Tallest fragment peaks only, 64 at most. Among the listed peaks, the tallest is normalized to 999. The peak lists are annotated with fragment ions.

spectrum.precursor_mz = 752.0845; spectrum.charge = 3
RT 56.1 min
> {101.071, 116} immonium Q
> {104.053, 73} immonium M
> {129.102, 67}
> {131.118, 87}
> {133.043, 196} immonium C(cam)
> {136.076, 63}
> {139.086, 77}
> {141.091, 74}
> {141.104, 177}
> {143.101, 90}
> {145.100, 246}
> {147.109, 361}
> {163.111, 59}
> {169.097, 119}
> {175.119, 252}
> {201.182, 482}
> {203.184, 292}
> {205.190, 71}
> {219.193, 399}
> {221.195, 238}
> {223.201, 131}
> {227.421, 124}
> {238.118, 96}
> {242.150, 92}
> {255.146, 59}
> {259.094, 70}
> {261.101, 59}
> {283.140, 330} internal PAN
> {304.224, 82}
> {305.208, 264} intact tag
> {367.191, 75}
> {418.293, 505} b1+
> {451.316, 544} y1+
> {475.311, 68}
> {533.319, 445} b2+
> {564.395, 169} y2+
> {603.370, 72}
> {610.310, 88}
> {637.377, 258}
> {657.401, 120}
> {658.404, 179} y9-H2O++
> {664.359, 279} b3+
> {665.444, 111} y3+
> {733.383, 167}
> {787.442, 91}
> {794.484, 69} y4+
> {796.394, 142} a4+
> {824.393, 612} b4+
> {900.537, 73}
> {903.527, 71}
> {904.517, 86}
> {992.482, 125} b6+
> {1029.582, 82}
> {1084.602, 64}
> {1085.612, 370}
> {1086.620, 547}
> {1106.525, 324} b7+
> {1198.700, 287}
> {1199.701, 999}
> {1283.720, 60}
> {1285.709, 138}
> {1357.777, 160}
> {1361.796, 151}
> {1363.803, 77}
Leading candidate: [iTRAQ8plex]-IDMC[Carbamidomethyl]PANILQETLK[iTRAQ8plex] (prob. 0.99)
Matched intensity: 36% | Bonds covered: 10 of 13 | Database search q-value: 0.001 | From protein: GTP-binding protein 1 (GTPBP1, A0A452EQP5) | Residues: 310-323 | Taxon: Capra hircus

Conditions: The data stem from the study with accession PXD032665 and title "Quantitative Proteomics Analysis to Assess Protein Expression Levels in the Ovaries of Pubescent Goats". The sample was obtained from Capra hircus. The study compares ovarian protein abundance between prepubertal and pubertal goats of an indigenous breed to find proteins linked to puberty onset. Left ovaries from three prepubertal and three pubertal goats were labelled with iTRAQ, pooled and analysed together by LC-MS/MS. Ovarian proteins extracted, trypsin digested, iTRAQ labelled and pooled; Easy-nLC 1200 C18 nano-LC (60 min gradient) coupled to Orbitrap Exploris 480, nano-ESI positive, data-dependent acquisition with HCD. Digestion protease: trypsin.